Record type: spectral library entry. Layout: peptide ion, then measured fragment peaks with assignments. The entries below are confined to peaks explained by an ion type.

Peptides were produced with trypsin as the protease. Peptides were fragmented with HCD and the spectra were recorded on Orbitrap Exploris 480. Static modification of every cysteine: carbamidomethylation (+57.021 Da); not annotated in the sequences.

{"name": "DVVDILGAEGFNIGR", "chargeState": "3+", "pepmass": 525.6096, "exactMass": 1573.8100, "mzs": [101.0710, 102.0549, 120.0806, 129.0663, 171.1139, 175.1192, 187.1078, 201.1238, 215.1026, 229.1192, 232.1412, 258.1096, 328.1868, 345.2247, 429.1974, 459.2662, 542.2820, 606.3373, 663.3574, 774.3918, 792.3934, 863.4364, 902.4565, 920.4594, 1033.5426], "intensities": [9, 25, 45, 8, 4, 9, 100, 10, 45, 12, 22, 5, 17, 11, 21, 36, 10, 17, 61, 6, 28, 8, 5, 45, 13], "annotation": ["internal-GA-CO", "E immonium", "F immonium", "internal-GA", "internal-LG", "y1", "a2", "internal-DI-CO", "b2", "internal-DI", "y2", "internal-GAE", "internal-VDI", "y3", "b4", "y4", "b5", "y5", "y6", "y7-H2O", "y7", "y8", "y9-H2O", "y9", "y10"]}
P(correct): 0.99

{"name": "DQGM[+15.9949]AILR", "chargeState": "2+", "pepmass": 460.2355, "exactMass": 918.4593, "mzs": [101.0710, 158.0923, 175.1188, 226.0812, 227.0657, 244.0929, 271.1756, 288.2022, 301.1151, 401.2849, 472.3248, 612.3837, 619.3661, 676.3818], "intensities": [8, 83, 54, 12, 21, 38, 12, 26, 10, 12, 38, 73, 12, 100], "annotation": ["Q immonium", "y1-NH3", "y1", "b2-H2O", "b2-NH3", "b2", "y2-NH3", "y2", "b3", "y3", "y4", "y6-CH4SO", "y5", "y6"]}
P(correct): 0.99

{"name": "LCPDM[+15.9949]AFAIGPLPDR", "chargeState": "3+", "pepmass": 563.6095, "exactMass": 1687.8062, "mzs": [120.0808, 127.0867, 143.1181, 155.0814, 171.1132, 175.1189, 185.0923, 213.0867, 274.1222, 299.1708, 326.1711, 370.1730, 387.1986, 431.1592, 597.3339, 633.2440, 649.2632, 654.3574, 704.2750, 767.4394, 838.4821, 851.3453, 894.3873, 922.3763], "intensities": [100, 8, 8, 12, 9, 28, 7, 20, 12, 10, 10, 11, 33, 9, 42, 8, 8, 70, 31, 20, 14, 9, 7, 18], "annotation": ["F immonium", "internal-GP-CO", "internal-IG-CO", "internal-GP", "internal-IG", "y1", "internal-PD-CO", "internal-PD", "b2", "y5++", "internal-LPD", "y3-NH3", "y3", "internal-PDM[+15.9949]A", "y5", "b5", "internal-PDM[+15.9949]AFA", "y6", "b6", "y7", "y8", "b7", "a8", "b8"]}
P(correct): 0.99